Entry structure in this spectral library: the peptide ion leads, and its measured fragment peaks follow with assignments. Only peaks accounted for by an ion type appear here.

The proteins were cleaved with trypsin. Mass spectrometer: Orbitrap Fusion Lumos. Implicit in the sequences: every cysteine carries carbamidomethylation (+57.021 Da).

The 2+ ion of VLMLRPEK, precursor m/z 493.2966
1. 104.0527 ... 26 "imm(M)"
2. 129.1021 ... 37 "y(1)-H2O"
3. 130.0859 ... 23 "y(1)-NH3"
4. 147.1125 ... 34 "y(1)"
5. 185.1645 ... 403 "a(2)"
6. 213.1593 ... 163 "b(2)"
7. 217.1364 ... 75 "internal-LM-CO"
8. 245.1328 ... 20 "internal-LM"
9. 344.1989 ... 14 "b(3)"
10. 373.2025 ... 44 "y(3)"
11. 401.2321 ... 58 "internal-MLR"
12. 529.3080 ... 62 "y(4)"
13. 624.3858 ... 13 "y(5)-H2O"
14. 642.3931 ... 243 "y(5)"
15. 755.4213 ... 20 "y(6)-H2O"
16. 756.4094 ... 43 "y(6)-NH3"
17. 773.4323 ... 999 "y(6)"
18. 869.4974 ... 12 "y(7)-NH3"
19. 886.5178 ... 279 "y(7)"
20. 985.5858 ... 220 "p"
Probability correct: 0.99

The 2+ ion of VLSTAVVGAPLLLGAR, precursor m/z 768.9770
1. 175.1188 ... 95 "y(1)"
2. 183.1489 ... 54 "internal-PL-CO"
3. 185.1646 ... 150 "a(2)"
4. 211.1439 ... 68 "internal-PL"
5. 213.1595 ... 108 "b(2)"
6. 242.1132 ... 105 "internal-STA-H2O"
7. 260.1248 ... 42 "internal-STA"
8. 270.1802 ... 36 "internal-AVV"
9. 272.1601 ... 37 "internal-TAV"
10. 303.1761 ... 44 "y(3)"
11. 359.1918 ... 179 "internal-STAV"
12. 373.2071 ... 44 "internal-LSTA"
13. 383.2249 ... 25 "b(4)-H2O"
14. 416.2611 ... 30 "y(4)"
15. 444.2818 ... 40 "a(5)"
16. 454.2660 ... 87 "b(5)-H2O"
17. 472.2766 ... 128 "b(5)"
18. 553.3340 ... 40 "b(6)-H2O"
19. 571.3470 ... 47 "b(6)"
20. 722.4540 ... 25 "y(7)-NH3"
21. 739.4812 ... 339 "y(7)"
22. 810.5182 ... 144 "y(8)"
23. 867.5396 ... 999 "y(9)"
24. 966.6075 ... 844 "y(10)"
25. 1065.6753 ... 486 "y(11)"
26. 1136.7120 ... 184 "y(12)"
27. 1237.7667 ... 74 "y(13)"
28. 1324.7900 ... 143 "y(14)"
Probability correct: 0.99